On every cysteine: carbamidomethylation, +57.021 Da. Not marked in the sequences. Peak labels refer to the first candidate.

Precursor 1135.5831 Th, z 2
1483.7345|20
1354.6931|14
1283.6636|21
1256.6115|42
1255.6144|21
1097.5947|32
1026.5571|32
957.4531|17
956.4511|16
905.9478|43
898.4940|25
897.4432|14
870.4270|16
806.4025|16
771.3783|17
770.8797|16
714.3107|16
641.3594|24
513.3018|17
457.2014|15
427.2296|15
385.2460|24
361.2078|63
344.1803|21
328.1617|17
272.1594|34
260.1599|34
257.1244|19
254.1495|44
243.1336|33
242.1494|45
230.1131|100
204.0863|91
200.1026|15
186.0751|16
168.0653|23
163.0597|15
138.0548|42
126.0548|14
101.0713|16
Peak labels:
- y2, 260.1599
- y3, 361.2078
- b3, 272.1594
- b4, 385.2460
- b5, 513.3018
- b6, 641.3594
- b8, 898.4940
- b9, 1026.5571
- b10, 1097.5947
- b12, 1283.6636
- b13, 1354.6931
- b14, 1483.7345
- b15^2, 770.8797
- b16^2, 806.4025
- b17^2, 870.4270
- b18^2, 905.9478
- y2-H2O, 242.1494
- y2-NH3, 243.1336
- y3-NH3, 344.1803
- b3-H2O, 254.1495
- b18-NH3^2, 897.4432
- internal QA, 200.1026
- internal TQ, 230.1131
- internal QQ, 257.1244
- internal GAQA, 328.1617
- Q immonium, 101.0713
- b15^2+i, 771.3783
Best hit: ASILQQKEQAGEAEGAQAVTQL
Match confidence: 99%
Monoisotopic mass: 2269.1550 Da
Share of listed intensity explained: 69%
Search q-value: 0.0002
Protein match: AP-3 complex subunit delta-1 (AP3D1, O14617)
Location: 531-552
Residues whose order the peaks leave open: A1-I3, K7-E8, G11-E12, Q21-L22

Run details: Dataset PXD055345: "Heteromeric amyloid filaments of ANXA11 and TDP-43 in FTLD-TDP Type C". The sample analysed here came from Homo sapiens. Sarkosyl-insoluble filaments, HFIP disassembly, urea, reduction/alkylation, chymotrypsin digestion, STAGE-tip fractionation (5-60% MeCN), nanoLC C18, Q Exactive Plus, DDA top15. The sample: material: prefrontal cortex, sarkosyl-insoluble filament extract; clinical group: FTLD-TDP type C; extract: sarkosyl-insoluble, chymotrypsin digest; fraction: 2. Cleavage enzyme: chymotrypsin. These are HCD spectra acquired on Q Exactive Plus.